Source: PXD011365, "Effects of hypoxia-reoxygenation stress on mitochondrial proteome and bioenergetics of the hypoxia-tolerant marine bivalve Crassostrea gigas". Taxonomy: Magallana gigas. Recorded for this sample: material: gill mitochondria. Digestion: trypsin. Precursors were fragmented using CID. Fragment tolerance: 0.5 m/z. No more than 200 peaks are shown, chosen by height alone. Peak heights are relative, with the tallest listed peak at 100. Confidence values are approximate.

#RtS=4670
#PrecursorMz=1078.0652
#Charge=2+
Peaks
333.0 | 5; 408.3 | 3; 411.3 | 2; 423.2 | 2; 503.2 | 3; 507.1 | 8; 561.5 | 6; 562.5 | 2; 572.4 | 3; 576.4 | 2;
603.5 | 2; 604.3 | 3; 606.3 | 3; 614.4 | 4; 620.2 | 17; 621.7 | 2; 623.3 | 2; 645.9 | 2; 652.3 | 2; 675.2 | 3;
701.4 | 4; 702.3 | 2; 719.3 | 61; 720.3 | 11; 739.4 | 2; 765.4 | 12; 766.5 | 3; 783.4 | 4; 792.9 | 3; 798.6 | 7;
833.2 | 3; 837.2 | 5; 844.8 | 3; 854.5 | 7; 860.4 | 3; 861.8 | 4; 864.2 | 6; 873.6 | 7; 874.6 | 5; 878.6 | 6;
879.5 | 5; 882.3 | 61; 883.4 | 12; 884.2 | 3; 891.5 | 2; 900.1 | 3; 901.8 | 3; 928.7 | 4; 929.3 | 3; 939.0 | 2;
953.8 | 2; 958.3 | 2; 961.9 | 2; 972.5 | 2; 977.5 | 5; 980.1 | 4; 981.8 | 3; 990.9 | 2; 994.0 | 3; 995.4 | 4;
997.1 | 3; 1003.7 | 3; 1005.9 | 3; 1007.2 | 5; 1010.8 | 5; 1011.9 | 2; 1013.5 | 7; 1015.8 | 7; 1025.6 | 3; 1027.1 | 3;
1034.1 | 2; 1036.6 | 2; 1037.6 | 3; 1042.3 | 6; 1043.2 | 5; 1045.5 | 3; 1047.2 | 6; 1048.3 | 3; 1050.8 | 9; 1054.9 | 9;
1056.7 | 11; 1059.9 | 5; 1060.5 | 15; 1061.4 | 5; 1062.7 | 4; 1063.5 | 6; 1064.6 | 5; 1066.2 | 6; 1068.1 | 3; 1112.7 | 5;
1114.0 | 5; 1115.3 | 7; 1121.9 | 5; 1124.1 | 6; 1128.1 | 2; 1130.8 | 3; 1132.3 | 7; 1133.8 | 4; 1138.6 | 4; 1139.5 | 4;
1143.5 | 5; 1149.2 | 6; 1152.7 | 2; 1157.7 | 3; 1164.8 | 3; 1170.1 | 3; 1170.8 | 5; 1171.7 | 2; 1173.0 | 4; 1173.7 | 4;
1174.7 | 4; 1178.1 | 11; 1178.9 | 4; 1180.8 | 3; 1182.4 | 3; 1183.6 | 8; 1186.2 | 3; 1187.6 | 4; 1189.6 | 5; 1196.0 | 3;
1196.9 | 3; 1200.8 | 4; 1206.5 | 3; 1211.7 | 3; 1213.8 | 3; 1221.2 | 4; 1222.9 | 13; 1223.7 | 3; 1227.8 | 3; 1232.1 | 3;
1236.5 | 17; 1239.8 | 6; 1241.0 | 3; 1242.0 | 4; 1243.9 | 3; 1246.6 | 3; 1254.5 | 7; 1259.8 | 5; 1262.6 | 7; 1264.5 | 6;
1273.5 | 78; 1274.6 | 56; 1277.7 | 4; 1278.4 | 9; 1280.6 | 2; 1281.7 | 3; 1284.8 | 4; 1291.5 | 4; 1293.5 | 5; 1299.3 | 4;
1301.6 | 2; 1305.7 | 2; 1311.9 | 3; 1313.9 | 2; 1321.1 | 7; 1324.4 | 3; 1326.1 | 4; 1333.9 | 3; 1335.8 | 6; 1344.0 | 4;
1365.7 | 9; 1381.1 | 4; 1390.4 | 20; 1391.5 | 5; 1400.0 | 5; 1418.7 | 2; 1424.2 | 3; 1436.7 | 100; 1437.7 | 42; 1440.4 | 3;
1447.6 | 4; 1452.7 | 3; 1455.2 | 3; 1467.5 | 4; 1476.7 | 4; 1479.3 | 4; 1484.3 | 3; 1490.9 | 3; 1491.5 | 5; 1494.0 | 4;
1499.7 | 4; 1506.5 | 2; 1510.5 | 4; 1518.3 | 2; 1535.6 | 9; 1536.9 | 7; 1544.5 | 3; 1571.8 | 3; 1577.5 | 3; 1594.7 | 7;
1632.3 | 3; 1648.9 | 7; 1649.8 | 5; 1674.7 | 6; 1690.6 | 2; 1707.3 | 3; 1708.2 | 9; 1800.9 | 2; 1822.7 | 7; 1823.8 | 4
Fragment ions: y2 at 333.0, b4 at 507.1, b5 at 620.2, b6 at 719.3, b6 isotope at 720.3, y6 at 765.4, y6 isotope at 766.5, b7 at 882.3, b7 isotope at 883.4, y9-H2O at 1045.5, y9 at 1063.5, b10 at 1206.5, y11 at 1273.5, y11 isotope at 1274.6, b12 at 1390.4, b12 isotope at 1391.5, y12 at 1436.7, y12 isotope at 1437.7, b13 at 1447.6, y13 at 1535.6, b14 at 1594.7, y14 at 1648.9, y14 isotope at 1649.8
Sequence: DYEVLVYPINALGFLDWK
Confidence: 99%
PTMs: none; Theoretical neutral mass: 2154.1037 Da; Precursor error: +5.6 ppm; Matched intensity: 42%; From protein: DM9-containing protein-2CgDM9CP-2 (A0A2L2BH67); Stretches of unproven order: D1-V4, P8-I9, A11-L12, L15-D16, W17-K18